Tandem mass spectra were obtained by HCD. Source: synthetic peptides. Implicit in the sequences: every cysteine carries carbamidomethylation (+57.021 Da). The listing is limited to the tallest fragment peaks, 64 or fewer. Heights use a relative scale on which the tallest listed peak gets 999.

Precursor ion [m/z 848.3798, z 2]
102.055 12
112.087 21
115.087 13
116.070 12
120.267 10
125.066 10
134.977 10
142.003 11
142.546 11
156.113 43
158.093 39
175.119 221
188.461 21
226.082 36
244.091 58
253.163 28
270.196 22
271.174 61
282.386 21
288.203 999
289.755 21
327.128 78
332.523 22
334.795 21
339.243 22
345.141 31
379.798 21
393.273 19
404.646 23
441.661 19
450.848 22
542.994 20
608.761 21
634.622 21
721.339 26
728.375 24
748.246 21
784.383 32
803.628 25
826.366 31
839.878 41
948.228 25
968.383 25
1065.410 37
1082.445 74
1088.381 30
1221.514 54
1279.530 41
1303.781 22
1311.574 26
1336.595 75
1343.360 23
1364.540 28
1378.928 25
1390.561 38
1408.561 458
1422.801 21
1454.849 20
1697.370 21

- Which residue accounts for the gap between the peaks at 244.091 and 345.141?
  Peak-to-peak difference 101.050; matches threonine (T), residue mass 101.048.

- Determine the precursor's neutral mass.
  First m/z − 1.00728, then × 2: 1694.745 Da.

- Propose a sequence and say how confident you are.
  ENTIRNCSCSADIR (99%)

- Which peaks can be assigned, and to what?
  288.203 is y(2) | 1408.561 is b(12) | 175.119 is y(1) | 327.128 is b(3)-H2O | 1082.445 is y(9) | 271.174 is y(2)-NH3 | 244.091 is b(2) | 1221.514 is y(10)-NH3 | 839.878 is p-NH3++ | 158.093 is y(1)-NH3 | 1390.561 is b(12)-H2O | 1065.410 is y(9)-NH3 | 226.082 is b(2)-H2O | 345.141 is b(3) | 721.339 is y(6) | 968.383 is y(8) | 728.375 is b(6) | 112.087 is imm R-NH3 | 102.055 is a(1)

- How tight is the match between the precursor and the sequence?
  Calculation gives m/z 848.3805, hence an error of -0.8 ppm.

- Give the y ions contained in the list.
  y1, y2, y6, y8 and y9.

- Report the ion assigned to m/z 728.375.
  Peak at m/z 728.375, assigned b(6): the first 6 residues (ENTIRN), charge 1+.